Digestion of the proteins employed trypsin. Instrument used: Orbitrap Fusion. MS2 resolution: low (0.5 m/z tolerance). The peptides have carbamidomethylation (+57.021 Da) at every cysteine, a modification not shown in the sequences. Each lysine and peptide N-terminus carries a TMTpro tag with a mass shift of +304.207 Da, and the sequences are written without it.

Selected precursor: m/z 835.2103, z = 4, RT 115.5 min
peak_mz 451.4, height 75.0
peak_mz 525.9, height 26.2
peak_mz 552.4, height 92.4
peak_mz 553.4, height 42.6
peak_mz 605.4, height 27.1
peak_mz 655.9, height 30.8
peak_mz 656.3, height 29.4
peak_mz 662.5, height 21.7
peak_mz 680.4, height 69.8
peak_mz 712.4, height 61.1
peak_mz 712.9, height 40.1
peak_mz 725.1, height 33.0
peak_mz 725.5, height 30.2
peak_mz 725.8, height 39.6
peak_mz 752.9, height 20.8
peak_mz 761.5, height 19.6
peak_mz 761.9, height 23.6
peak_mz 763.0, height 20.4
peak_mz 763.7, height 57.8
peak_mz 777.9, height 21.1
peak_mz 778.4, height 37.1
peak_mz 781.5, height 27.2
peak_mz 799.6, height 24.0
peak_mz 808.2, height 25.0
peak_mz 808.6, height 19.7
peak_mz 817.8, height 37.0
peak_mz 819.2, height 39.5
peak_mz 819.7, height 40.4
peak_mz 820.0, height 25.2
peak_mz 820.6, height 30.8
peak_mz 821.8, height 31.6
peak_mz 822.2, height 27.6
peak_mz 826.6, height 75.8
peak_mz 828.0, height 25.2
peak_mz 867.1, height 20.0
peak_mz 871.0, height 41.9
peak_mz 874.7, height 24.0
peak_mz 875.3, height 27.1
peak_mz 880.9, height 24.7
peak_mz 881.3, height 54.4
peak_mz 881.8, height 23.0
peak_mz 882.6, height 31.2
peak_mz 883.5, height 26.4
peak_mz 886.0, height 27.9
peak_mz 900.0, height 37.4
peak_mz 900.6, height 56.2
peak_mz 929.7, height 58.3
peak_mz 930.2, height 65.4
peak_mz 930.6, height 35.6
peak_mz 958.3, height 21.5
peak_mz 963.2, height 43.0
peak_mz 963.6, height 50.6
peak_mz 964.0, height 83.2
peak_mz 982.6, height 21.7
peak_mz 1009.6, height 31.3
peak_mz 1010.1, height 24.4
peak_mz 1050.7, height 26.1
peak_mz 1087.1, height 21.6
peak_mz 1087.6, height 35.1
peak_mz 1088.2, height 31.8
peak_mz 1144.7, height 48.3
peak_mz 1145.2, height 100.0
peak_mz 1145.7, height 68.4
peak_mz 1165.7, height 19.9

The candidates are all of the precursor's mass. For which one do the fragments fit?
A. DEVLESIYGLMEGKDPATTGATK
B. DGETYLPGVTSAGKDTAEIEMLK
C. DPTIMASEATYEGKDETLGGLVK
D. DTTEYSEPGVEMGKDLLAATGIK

DEVLESIYGLMEGKDPATTGATK, option A.

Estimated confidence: high
Fragment ions:
  451.4 y1
  552.4 y2
  680.4 y4
  781.5 y5
  882.6 y6
  1050.7 y8
  525.9 y8^2+
  1165.7 y9
  799.6 y10^2+
  828.0 y11^2+
  958.3 y13^2+
  761.5 b4
  778.4 b11^2+
  871.0 b13^2+
  1087.1 b14^2+
  1144.7 b15^2+
  605.4 y3-H2O
  662.5 y4-H2O
  553.4 y2 iso1